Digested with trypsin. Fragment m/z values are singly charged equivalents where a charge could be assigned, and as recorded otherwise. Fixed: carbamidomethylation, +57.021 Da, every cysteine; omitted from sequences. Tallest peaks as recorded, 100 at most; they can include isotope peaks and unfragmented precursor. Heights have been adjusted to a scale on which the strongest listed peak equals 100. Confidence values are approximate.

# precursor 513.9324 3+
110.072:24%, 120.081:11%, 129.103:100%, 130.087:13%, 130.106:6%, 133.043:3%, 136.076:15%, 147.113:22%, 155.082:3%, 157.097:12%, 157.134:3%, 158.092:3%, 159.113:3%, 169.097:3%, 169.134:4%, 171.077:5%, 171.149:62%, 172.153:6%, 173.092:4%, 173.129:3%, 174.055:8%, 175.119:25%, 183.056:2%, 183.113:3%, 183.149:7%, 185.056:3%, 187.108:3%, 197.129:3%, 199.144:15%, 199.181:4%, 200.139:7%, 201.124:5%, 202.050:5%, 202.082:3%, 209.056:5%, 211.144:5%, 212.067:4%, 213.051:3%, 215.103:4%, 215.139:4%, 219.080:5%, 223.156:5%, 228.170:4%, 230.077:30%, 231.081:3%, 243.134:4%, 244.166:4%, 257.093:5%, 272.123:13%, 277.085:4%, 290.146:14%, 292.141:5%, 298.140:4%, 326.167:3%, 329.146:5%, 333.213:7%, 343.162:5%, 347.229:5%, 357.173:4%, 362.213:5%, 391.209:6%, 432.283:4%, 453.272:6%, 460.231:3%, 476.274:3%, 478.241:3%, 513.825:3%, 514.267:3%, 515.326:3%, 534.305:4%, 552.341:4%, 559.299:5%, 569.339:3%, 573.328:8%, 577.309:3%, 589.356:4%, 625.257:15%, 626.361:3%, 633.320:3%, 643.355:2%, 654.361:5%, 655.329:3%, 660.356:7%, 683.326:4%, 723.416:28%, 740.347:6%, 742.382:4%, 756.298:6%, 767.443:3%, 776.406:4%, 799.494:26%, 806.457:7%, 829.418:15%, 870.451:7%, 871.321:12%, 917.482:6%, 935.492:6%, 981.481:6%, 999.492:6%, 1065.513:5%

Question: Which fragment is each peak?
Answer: Imm-H at 110.072, y1-H2O at 129.103, y1-NH3 at 130.087, y1-H2O 13C at 130.106, y1 at 147.113, a2 at 171.149, a2 13C at 172.153, b2 at 199.144, y2-H2O at 228.170, internal-PGH at 292.141, internal-VDN at 329.146, y3 at 333.213, internal-DNI at 343.162, y7^2+ at 362.213, internal-PGHV at 391.209, y4 at 432.283, internal-PGHVS at 478.241, y5 at 569.339, internal-PGHVSV at 577.309, y6 at 626.361, y7 at 723.416, y8-CH4SO at 806.457, y8 at 870.451, y9-CH4SO at 935.492, y9-H2O at 981.481, y9 at 999.492

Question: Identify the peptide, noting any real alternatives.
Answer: VVDNIEM[Oxidation]PGHVSVK (confidence 0.99)

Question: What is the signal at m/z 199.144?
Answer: For m/z 199.144, the assignment is b2: the first 2 residues (VV), charge 1+.